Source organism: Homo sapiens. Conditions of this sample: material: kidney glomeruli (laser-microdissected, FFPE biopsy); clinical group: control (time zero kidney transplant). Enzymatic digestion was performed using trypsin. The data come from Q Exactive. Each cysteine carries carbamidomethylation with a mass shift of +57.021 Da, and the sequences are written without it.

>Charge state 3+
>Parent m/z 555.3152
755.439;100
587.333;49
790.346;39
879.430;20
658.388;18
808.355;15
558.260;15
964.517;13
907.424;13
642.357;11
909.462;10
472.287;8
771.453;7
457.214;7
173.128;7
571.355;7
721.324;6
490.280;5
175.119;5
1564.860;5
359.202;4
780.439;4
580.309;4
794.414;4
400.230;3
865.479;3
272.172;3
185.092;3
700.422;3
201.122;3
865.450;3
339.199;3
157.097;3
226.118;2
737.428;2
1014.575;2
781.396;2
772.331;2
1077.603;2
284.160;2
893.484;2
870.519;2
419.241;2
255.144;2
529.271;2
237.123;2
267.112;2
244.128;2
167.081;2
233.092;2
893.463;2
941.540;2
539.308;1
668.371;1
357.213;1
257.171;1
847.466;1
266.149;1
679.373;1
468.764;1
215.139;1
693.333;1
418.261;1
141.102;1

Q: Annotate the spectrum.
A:
- 175.12: y1 +R
- 419.24: y3 +IM
- 490.28: y4 +A
- 587.33: y5 +P
- 700.42: y6 +L
- 771.45: y7 +A
- 870.52: y8 +V
- 1014.58: y10 +GS
- 1564.86: y15
- 157.10: b2 +VG
- 794.41: b8
- 893.48: b9 +V
- 964.52: b10 +A
- 1077.60: b11 +L
- 539.31: b11++
- 226.12: GSV-H2O internal
- 244.13: GSV internal
- 339.20: KVE-H2O internal
- 357.21: KVE internal

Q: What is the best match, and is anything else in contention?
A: VGKVEHGSVALPAIMR (99%)

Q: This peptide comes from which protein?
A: Talin-1 (TLN1, Q9Y490), residues 439 to 454.

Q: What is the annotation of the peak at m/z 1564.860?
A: m/z 1564.860 represents y15, namely the last 15 residues (GKVEHGSVALPAIMR), charge 1+.

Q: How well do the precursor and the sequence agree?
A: m/z calculated: 555.3153. Resulting error: -0.1 ppm.